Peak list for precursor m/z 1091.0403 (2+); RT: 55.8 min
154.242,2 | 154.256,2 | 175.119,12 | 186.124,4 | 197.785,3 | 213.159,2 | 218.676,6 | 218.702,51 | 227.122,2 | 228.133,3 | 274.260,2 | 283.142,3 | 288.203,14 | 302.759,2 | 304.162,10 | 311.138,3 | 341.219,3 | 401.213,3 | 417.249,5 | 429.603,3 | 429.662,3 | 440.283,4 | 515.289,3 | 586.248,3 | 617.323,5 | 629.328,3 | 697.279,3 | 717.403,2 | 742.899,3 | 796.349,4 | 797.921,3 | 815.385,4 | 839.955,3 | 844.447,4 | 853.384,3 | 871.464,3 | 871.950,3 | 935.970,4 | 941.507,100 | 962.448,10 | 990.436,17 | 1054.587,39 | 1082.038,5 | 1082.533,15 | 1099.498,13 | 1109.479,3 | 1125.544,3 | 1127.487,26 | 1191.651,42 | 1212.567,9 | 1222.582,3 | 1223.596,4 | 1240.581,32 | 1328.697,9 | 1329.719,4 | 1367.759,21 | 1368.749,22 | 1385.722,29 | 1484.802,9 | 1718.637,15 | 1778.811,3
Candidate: YFEEQVGHHLPGAVAEELR
Estimated confidence: very strong
Chemical formula: C98H145N27O30 | Monoisotopic mass: 2180.0651 Da | Mass error: +0.4 ppm | Share of listed intensity explained: 67% | Taxon: Drosophila melanogaster | Observed mass: 2180.066 Da
Matched peaks:
154.242,2 [n/a] | 154.256,2 [n/a] | 175.119,12 [y1] | 186.124,4 [n/a] | 197.785,3 [n/a] | 213.159,2 [n/a] | 218.676,6 [n/a] | 218.702,51 [n/a] | 227.122,2 [n/a] | 228.133,3 [internal-QV] | 274.260,2 [n/a] | 283.142,3 [a2] | 288.203,14 [y2] | 302.759,2 [n/a] | 304.162,10 [n/a] | 311.138,3 [b2] | 341.219,3 [n/a] | 401.213,3 [n/a] | 417.249,5 [y3] | 429.603,3 [n/a] | 429.662,3 [n/a] | 440.283,4 [n/a] | 515.289,3 [n/a] | 586.248,3 [n/a] | 617.323,5 [y5] | 629.328,3 [n/a] | 697.279,3 [b5] | 717.403,2 [n/a] | 742.899,3 [y14^2] | 796.349,4 [b6] | 797.921,3 [y15-H2O^2] | 815.385,4 [n/a] | 839.955,3 [n/a] | 844.447,4 [y8] | 853.384,3 [b7] | 871.464,3 [y16^2] | 871.950,3 [n/a] | 935.970,4 [y17^2] | 941.507,100 [y9] | 962.448,10 [n/a] | 990.436,17 [b8] | 1054.587,39 [y10] | 1082.038,5 [precursor-H2O^2] | 1082.533,15 [precursor-NH3^2] | 1099.498,13 [a9] | 1109.479,3 [b9-H2O] | 1125.544,3 [n/a] | 1127.487,26 [b9] | 1191.651,42 [y11] | 1212.567,9 [n/a] | 1222.582,3 [b10-H2O] | 1223.596,4 [b10-H2O isotope] | 1240.581,32 [b10] | 1328.697,9 [y12] | 1329.719,4 [n/a] | 1367.759,21 [n/a] | 1368.749,22 [n/a] | 1385.722,29 [y13] | 1484.802,9 [y14] | 1718.637,15 [n/a] | 1778.811,3 [n/a]

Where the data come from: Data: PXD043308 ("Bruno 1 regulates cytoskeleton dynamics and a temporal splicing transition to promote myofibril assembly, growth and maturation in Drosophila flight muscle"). Source species: Drosophila melanogaster. Conditions of this sample: material: flight muscle. The proteins were cleaved with trypsin. Fragmentation was carried out by HCD, with Q Exactive HF as the instrument.